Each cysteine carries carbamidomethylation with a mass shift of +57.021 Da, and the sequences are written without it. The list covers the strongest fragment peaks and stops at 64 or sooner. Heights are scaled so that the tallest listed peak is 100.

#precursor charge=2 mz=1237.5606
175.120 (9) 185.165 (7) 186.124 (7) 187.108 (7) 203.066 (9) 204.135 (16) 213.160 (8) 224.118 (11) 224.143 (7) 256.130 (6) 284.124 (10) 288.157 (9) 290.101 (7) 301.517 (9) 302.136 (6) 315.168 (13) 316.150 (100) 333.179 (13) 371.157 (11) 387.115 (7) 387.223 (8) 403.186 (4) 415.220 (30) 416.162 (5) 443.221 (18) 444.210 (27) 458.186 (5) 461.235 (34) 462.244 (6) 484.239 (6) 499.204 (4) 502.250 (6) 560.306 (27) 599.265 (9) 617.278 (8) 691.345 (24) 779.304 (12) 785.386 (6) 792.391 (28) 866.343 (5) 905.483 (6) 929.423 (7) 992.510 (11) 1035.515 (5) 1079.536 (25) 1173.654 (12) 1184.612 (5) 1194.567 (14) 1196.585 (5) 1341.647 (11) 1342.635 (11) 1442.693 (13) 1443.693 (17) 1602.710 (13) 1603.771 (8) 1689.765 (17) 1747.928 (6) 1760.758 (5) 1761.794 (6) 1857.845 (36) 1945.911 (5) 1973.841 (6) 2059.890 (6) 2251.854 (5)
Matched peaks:
| m/z | ion |
|---|---|
| 204.135 | y_2 |
| 333.179 | y_3 |
| 461.235 | y_4 |
| 560.306 | y_5 |
| 691.345 | y_6 |
| 792.391 | y_7 |
| 905.483 | y_8 |
| 992.510 | y_9 |
| 1079.536 | y_10 |
| 1194.567 | y_11 |
| 1341.647 | y_12 |
| 1442.693 | y_13 |
| 1602.710 | y_14 |
| 1689.765 | y_15 |
| 1760.758 | y_16 |
| 1857.845 | y_17 |
| 929.423 | y_17^2 |
| 2059.890 | y_19 |
| 203.066 | b_2 |
| 316.150 | b_3 |
| 415.220 | b_4 |
| 502.250 | b_5 |
| 617.278 | b_6 |
| 186.124 | y_2-18 |
| 187.108 | y_2-17 |
| 315.168 | y_3-18 |
| 443.221 | y_4-18 |
| 444.210 | y_4-17 |
| 484.239 | b_5-18 |
| 599.265 | b_6-18 |
| 288.157 | a_3 |
| 387.223 | a_4 |
| 185.165 | IV-28 internal |
| 213.160 | IV internal |
| 256.130 | PAS internal |
| 284.124 | DPA internal |
| 290.101 | DSS internal |
| 302.136 | VSD internal |
| 371.157 | SDPA internal |
| 403.186 | DSSL internal |
| 416.162 | PASC internal |
| 1443.693 | y_13+i |
What it could be:
1. SDIVSDPASCTFDSSLTMVQEGK | firm, 99%
Molecular formula: C102H164N26O41S2 | Monoisotopic mass: 2473.0989 Da | Precursor error: +3.1 ppm | Intensity explained: 81% | Termini: one end was not made by the enzyme | Residues the ladder does not order: S1-D2, G22-K23

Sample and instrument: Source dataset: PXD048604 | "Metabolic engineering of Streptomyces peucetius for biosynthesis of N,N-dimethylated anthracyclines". Biological source: Streptomyces peucetius subsp. caesius. For digestion, trypsin was used. Instrument and fragmentation method: Q Exactive HF, HCD.